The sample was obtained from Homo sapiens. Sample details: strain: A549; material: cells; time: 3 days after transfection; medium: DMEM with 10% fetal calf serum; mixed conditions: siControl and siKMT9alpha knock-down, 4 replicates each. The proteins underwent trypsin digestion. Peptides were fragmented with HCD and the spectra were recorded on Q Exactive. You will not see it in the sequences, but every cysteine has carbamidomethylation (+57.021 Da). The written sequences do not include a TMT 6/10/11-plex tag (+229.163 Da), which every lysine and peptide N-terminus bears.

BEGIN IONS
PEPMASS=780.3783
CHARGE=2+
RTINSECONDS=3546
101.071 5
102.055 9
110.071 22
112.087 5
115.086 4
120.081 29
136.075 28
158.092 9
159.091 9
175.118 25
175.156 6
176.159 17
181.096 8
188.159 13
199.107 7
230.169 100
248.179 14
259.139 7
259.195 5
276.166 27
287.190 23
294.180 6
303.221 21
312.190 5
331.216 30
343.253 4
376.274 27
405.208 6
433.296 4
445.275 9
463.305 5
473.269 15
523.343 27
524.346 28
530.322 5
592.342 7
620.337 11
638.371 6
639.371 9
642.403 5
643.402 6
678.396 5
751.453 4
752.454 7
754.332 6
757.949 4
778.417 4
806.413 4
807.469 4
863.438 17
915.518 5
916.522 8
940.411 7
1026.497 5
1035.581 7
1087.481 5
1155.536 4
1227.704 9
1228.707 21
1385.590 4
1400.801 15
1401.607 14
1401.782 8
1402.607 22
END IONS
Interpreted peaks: tag ion (230.169) | immonium F (120.081) | immonium Y (136.075) | y2 (276.166) | y1 (175.118) | b1 (287.190) | b5 (863.438) | b2 (473.269) | b3 (620.337) | y1-NH3 (158.092) | immonium E (102.055) | immonium W (159.091) | a2 (445.275) | y7 (940.411) | y2-NH3 (259.139) | a3 (592.342) | y3 (405.208) | y6 (754.332) | y8 (1087.481) | a1 (259.195) | immonium R-NH3 (112.087) | b6 (1026.497) | b7 (1155.536) | b4 (806.413) | a4 (778.417)
Ranking: {"GWFWGYEETR": "very strong"}
Precursor mass error: +0.8 ppm; Matched intensity: 47%; Cleavages seen: 9 of 9; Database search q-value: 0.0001; Protein: GDP-fucose protein O-fucosyltransferase 2 (POFUT2, Q9Y2G5); Position in protein: 177-186; Measured neutral mass: 1558.742 Da